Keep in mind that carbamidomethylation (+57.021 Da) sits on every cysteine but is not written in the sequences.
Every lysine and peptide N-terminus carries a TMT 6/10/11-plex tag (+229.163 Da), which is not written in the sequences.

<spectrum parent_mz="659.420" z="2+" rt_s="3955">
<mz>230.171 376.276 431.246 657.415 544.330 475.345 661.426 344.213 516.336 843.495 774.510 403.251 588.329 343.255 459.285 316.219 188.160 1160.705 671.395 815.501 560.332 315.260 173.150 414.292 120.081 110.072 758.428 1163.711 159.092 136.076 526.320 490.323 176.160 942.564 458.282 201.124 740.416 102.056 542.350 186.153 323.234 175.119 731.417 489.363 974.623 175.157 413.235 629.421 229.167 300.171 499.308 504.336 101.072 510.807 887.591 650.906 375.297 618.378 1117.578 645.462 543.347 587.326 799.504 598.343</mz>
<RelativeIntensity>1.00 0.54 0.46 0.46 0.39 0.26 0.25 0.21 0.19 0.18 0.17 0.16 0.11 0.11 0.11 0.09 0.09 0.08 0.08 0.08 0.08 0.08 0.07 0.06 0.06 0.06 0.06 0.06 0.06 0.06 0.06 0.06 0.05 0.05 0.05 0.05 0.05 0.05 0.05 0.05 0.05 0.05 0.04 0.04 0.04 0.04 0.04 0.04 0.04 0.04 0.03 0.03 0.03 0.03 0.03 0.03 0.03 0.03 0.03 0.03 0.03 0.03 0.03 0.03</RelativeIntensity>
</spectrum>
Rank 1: NSLLWVK
ID confidence: low
Competing matches: NSILWVK, low; NSLIWVK, very low
Peaks accounted for for the leading candidate: 159.09 is immonium W | 201.12 is internal SL | 230.17 is whole tag | 300.17 is internal LW | 316.22 is a1 | 344.21 is b1 | 376.28 is y1 | 403.25 is a2 | 413.24 is b2-18 | 431.25 is b2 | 475.35 is y2 | 516.34 is a3 | 526.32 is b3-18 | 544.33 is b3 | 629.42 is a4 | 650.91 is precursor-17^2 | 657.42 is b4 | 661.43 is y3 | 774.51 is y4 | 815.50 is a5 | 843.50 is b5 | 887.59 is y5 | 942.56 is b6 | 974.62 is y6

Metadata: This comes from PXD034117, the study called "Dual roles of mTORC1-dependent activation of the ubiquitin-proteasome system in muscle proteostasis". Derived from Mus musculus. Conditions of this sample: material: skeletal muscle. Proteins were cut into peptides with trypsin. The peptides were measured on Q Exactive HF.